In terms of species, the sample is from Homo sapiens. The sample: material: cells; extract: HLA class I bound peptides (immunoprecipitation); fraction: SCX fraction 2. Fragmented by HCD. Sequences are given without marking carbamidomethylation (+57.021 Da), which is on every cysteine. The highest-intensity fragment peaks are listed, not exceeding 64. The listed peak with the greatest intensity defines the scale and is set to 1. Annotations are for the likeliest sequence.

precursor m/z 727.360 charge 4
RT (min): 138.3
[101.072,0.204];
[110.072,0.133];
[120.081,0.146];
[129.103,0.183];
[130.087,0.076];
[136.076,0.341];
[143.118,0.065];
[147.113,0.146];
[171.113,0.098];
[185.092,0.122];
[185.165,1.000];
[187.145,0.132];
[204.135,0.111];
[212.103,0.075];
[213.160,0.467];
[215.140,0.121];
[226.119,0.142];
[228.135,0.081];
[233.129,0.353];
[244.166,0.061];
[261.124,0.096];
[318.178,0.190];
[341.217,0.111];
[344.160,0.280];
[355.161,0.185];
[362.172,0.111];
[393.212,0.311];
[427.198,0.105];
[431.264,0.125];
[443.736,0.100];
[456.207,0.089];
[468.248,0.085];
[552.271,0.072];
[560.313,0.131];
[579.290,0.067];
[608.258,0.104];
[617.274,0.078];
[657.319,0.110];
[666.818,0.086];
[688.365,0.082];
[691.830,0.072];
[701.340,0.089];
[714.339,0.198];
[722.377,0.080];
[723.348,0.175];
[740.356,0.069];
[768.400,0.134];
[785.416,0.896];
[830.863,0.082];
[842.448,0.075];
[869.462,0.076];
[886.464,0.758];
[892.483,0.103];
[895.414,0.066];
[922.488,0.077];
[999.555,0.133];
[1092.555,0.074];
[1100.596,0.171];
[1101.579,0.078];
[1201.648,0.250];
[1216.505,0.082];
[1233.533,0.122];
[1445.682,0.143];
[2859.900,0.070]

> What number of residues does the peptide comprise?
Residues: 26.

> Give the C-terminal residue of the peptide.
K, that is, lysine.

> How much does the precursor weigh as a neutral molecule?
It is 2905.411 Da, since (m/z − 1.00728) × 4 gives that value.

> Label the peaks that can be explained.
y1 +K at 147.113; y2 +G at 204.135; y3 +N at 318.178; y4 +I at 431.264; y6 +QE at 688.365; y7 +P at 785.416; y7^2 at 393.212; y8 +T at 886.464; y8^2 at 443.736; y9 +I at 999.555; y10 +T at 1100.596; y11 +T at 1201.648; b2 +IV at 213.160; b3 +Q at 341.217; b13 at 1445.682; b13^2 at 723.348; y1-18 at 129.103; y1-17 at 130.087; y13-18^2 at 722.377; b12-18^2 at 657.319; b13-18^2 at 714.339; b16-17^2 at 895.414; a2 at 185.165; int. TI-28 at 187.145; int. NP at 212.103; int. TI at 215.140; int. PQ at 226.119; int. VQ at 228.135; int. PY-28 at 233.129; int. PY at 261.124; int. PYT-18 at 344.160; int. PQE at 355.161; int. PYT at 362.172; int. TPQE at 456.207; int. PQEI at 468.248; imm Q at 101.072; imm H at 110.072; imm Y at 136.076

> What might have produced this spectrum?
{"IVQTYHVNM(ox)AGTNPYTTITPQEINGK": "99%"}